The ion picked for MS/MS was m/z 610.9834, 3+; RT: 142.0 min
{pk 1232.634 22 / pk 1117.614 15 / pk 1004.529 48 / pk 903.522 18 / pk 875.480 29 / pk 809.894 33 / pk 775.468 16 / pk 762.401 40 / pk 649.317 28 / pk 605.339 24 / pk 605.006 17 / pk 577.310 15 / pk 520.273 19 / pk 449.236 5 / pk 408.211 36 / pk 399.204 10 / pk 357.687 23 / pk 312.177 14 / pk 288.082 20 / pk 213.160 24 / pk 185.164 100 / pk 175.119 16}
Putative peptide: VLGDDVDIEIIEAHHR
Est. probability: 75%
Other contenders: VLGDDVDIEILEAHHR (25%)
Annotation for the first candidate: 175.119 y1; 312.177 y2; 449.236 y3; 520.273 y4; 649.317 y5; 762.401 y6; 875.480 y7; 1004.529 y8; 1117.614 y9; 1232.634 y10; 809.894 y14^2; 213.160 b2; 185.164 a2; 288.082 internal-GDD

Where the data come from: Sample species: Pseudomonas putida KT2440. Sample details: strain: PaW85 (KT2440 isogenic); material: whole cells; genotype: truA deletion; medium: M9 glucose + casamino acids; time: mid-log phase. Peptides were produced with trypsin as the protease. Acquisition instrument: LTQ Orbitrap XL.